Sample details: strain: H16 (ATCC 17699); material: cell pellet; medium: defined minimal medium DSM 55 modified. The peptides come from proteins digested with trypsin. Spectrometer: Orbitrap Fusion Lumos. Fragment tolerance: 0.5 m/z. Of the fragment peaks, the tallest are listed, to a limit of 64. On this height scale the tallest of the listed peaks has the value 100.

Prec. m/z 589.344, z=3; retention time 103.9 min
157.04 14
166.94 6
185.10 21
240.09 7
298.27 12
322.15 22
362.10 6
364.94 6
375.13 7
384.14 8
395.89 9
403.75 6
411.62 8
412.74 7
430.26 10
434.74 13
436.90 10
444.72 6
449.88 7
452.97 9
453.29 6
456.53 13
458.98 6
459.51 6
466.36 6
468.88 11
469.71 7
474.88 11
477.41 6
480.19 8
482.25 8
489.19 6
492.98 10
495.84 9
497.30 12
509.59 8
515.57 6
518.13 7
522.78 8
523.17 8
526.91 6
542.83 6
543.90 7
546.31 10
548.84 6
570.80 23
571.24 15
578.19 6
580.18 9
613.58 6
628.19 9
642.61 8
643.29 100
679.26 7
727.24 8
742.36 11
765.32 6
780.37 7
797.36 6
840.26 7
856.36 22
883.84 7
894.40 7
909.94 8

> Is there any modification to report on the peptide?
Nope.

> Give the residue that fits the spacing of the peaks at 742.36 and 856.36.
Difference 114.00, in line with asparagine (N) (residue mass 114.04).

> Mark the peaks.
546.31 [y5] | 643.29 [y6 +P] | 322.15 [y6^2+] | 742.36 [y7 +V] | 856.36 [y8 +N] | 628.19 [y12^2+] | 185.10 [b2 +AI] | 298.27 [b3 +L] | 797.36 [b8] | 780.37 [b8-NH3] | 157.04 [a2]

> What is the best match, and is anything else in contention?
#1 AILVNGQTLNVPSAQIK [very high]

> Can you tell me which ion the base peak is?
That peak, m/z 643.29, is y6: the last 6 residues (PSAQIK), charge 1+.

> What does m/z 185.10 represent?
m/z 185.10 is b2: the first 2 residues (AI), charge 1+.

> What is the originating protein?
Small ribosomal subunit protein uS4 (rpsD, Q0K644), residues 123 to 139.

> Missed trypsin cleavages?
No missed sites.